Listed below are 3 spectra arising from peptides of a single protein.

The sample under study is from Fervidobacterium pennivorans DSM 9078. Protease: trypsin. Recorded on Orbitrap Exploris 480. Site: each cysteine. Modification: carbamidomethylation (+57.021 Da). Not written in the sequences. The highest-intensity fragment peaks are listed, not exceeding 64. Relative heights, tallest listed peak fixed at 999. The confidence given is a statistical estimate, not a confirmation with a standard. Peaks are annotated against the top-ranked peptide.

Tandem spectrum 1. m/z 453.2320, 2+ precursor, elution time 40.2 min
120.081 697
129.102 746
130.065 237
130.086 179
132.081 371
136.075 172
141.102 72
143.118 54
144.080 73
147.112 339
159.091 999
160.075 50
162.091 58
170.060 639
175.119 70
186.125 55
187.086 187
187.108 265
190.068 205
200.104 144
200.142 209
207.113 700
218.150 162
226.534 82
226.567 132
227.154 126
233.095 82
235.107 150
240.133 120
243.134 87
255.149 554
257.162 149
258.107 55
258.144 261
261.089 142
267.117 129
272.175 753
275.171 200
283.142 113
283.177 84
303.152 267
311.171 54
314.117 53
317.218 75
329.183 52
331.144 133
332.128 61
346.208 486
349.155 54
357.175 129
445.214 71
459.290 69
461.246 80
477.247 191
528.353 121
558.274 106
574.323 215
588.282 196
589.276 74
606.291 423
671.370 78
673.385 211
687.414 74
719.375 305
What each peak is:
| m/z | ion |
|---|---|
| 129.10 | y1-H2O |
| 130.09 | y1-NH3 |
| 147.11 | y1 |
| 159.09 | immonium W |
| 257.16 | y2-H2O |
| 258.14 | y2-NH3 |
| 272.18 | a2 |
| 275.17 | y2 |
| 314.12 | int EMA-H2O |
| 329.18 | y3-NH3 |
| 331.14 | int MAQ |
| 332.13 | int EMA |
| 346.21 | y3 |
| 445.21 | int IEMA |
| 477.25 | y4 |
| 588.28 | y5-H2O |
| 606.29 | y5 |
| 719.38 | y6 |
Candidate: WIEMAQK
Confidence: high, 99%

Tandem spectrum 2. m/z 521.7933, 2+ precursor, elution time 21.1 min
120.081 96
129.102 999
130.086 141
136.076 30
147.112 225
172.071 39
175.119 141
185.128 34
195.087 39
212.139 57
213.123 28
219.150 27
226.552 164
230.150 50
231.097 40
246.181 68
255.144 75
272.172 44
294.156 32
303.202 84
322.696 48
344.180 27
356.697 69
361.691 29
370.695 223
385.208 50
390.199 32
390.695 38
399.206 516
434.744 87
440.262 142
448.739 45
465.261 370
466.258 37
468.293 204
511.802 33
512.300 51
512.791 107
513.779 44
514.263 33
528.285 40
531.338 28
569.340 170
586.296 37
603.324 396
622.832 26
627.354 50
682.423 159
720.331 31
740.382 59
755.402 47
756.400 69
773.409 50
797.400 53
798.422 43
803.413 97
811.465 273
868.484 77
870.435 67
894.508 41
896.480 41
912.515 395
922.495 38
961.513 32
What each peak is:
| m/z | ion |
|---|---|
| 120.08 | immonium F |
| 129.10 | y1-H2O |
| 130.09 | y1-NH3 |
| 147.11 | y1 |
| 246.18 | y2 |
| 294.16 | int HGV |
| 303.20 | y3 |
| 361.69 | b6-H2O 2+ |
| 370.70 | b6 2+ |
| 390.20 | b7-H2O 2+ |
| 390.70 | b7-NH3 2+ |
| 399.21 | b7 2+ |
| 440.26 | y4 |
| 448.74 | b8 2+ |
| 512.79 | parent-H2O 2+ |
| 586.30 | b5-NH3 |
| 603.32 | b5 |
| 740.38 | b6 |
| 797.40 | b7 |
| 868.48 | a8 |
| 896.48 | b8 |
Candidate: RLAFDHGVK
Confidence: high, 99%

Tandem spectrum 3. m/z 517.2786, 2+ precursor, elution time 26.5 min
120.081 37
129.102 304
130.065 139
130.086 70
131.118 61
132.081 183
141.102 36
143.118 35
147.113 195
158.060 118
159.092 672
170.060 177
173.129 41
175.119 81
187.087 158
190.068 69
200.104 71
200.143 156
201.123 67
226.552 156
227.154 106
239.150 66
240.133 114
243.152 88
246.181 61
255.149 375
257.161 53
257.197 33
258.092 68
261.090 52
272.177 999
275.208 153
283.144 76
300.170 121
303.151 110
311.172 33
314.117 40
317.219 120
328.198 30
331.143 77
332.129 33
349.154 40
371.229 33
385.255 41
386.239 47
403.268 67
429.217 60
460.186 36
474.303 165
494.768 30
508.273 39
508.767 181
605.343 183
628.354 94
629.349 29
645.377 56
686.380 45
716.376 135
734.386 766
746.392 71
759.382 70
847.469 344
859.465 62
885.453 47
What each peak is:
| m/z | ion |
|---|---|
| 129.10 | y1-H2O |
| 130.09 | y1-NH3 |
| 147.11 | y1 |
| 159.09 | immonium W |
| 200.10 | int AQ |
| 257.16 | int QK |
| 257.20 | y2-H2O |
| 261.09 | int EM |
| 272.18 | a2 |
| 275.21 | y2 |
| 300.17 | b2 |
| 314.12 | int EMA-H2O |
| 328.20 | int AQK |
| 331.14 | int MAQ |
| 332.13 | int EMA |
| 385.26 | y3-H2O |
| 386.24 | y3-NH3 |
| 403.27 | y3 |
| 429.22 | b3 |
| 460.19 | int EMAQ |
| 474.30 | y4 |
| 508.27 | parent-H2O 2+ |
| 508.77 | parent-NH3 2+ |
| 605.34 | y5 |
| 716.38 | y6-H2O |
| 734.39 | y6 |
| 847.47 | y7 |
Candidate: WIEMAQKK
Confidence: high, 99%

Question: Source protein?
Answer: Urocanate hydratase (hutU, H9UEG2).

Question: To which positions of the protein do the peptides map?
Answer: RLAFDHGVK (322-330), WIEMAQK (386-392), WIEMAQKK (386-393).

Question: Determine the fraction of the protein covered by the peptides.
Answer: 17 of the 551 residues, or 3%.